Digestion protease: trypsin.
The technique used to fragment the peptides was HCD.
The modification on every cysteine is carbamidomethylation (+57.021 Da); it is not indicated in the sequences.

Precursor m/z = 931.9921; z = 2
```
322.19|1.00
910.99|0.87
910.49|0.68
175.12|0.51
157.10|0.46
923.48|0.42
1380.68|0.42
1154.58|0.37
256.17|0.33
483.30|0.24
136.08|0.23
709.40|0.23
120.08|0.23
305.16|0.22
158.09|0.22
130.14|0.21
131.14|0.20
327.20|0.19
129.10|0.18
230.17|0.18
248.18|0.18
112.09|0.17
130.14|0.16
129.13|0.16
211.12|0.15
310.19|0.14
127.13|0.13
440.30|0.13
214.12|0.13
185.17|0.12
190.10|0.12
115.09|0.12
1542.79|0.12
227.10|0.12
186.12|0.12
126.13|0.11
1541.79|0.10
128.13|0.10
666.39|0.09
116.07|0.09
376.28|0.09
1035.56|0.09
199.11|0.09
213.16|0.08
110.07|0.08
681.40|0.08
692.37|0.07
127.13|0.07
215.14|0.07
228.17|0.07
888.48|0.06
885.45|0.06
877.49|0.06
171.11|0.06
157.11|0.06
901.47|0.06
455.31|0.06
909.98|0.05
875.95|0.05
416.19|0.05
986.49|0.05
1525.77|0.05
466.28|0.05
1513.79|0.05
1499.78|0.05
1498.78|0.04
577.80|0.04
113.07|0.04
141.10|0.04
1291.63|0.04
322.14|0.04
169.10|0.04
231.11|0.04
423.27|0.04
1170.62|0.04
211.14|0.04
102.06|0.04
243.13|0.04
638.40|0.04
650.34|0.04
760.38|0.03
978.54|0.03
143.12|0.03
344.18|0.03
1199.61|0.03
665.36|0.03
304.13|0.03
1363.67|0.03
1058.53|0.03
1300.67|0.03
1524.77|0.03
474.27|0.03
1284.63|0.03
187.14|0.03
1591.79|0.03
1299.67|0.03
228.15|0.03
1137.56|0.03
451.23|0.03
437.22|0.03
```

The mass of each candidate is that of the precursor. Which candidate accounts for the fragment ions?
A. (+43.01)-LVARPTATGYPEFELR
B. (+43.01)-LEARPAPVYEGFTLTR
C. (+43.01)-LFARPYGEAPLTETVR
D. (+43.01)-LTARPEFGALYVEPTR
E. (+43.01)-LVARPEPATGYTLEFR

E
b and y ions matched in the spectrum: 10 for A, 4 for B, 2 for C, 4 for D and 20 for E.

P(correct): 99%
Peak annotations: 322.19: y2 | 175.12: y1 | 157.10: b1 | 923.48: parent-NH3(2+) | 1380.68: y12 | 1154.58: y10 | 256.17: b2 | 483.30: b4 | 136.08: imm. Y | 709.40: b6 | 120.08: imm. F | 305.16: y2-NH3 | 158.09: y1-NH3 | 327.20: b3 | 129.10: a1 | 112.09: imm. R-NH3 | 1542.79: b14 M+1 | 227.10: int. PE | 1541.79: b14 | 1035.56: b10 | 199.11: int. PE-CO | 681.40: a6 | 692.37: b6-NH3 | 215.14: int. TL | 228.17: a2 | 885.45: y7 | 877.49: b8 | 171.11: int. VA | 157.11: y1-H2O | 455.31: a4 | 986.49: y8 | 1525.77: b14-NH3 M+1 | 466.28: b4-NH3 | 577.80: y10(2+) | 141.10: int. PA-CO | 322.14: int. TGY | 169.10: int. PA | 102.06: imm. E | 243.13: int. LE | 650.34: b12(2+) | 760.38: y13-NH3(2+) | 978.54: b9 | 143.12: int. VA-CO | 344.18: int. TLE | 665.36: y5 | 304.13: int. TGY-H2O | 1363.67: y12-NH3 | 1300.67: b12 M+1 | 1524.77: b14-NH3 | 187.14: int. TL-CO | 1299.67: b12 | 228.15: int. AR | 1137.56: y10-NH3 | 451.23: y3